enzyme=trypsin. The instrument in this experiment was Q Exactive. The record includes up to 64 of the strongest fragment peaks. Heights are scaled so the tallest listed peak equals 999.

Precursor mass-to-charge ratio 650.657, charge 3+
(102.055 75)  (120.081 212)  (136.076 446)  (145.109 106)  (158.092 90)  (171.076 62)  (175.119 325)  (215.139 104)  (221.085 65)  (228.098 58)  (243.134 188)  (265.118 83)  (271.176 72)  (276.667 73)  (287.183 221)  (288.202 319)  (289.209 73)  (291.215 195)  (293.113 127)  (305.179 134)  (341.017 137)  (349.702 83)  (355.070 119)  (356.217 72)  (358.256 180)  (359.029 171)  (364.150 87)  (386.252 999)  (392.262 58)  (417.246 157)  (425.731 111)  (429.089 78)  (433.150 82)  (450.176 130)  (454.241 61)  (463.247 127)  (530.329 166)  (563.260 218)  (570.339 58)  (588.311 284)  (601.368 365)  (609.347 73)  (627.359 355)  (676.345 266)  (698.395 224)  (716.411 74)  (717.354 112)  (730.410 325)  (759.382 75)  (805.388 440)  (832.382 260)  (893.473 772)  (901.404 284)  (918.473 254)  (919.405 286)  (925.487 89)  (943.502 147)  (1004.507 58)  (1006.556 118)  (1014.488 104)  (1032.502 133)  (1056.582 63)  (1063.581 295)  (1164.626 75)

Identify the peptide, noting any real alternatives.
[iTRAQ4plex]-GLGTDEDSLIEIIC[Carbamidomethyl]S[Formyl]R
Confidence: 90%

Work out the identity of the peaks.
805.388 → y6
175.119 → y1
919.405 → b8
901.404 → b8-H2O
588.311 → b5
676.345 → y5
832.382 → b7
918.473 → y7
563.260 → y4
1032.502 → b9
450.176 → y3
717.354 → b6
145.109 → whole tag
1014.488 → b9-H2O
158.092 → y1-NH3
433.150 → y3-NH3
102.055 → immonium E
356.217 → LIE internal
1004.507 → a9

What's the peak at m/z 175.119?
The identity of the m/z 175.119 peak is y1: the last residue (R), charge 1+.

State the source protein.
Annexin A2 (Anxa2, P07356), residues 120 to 135.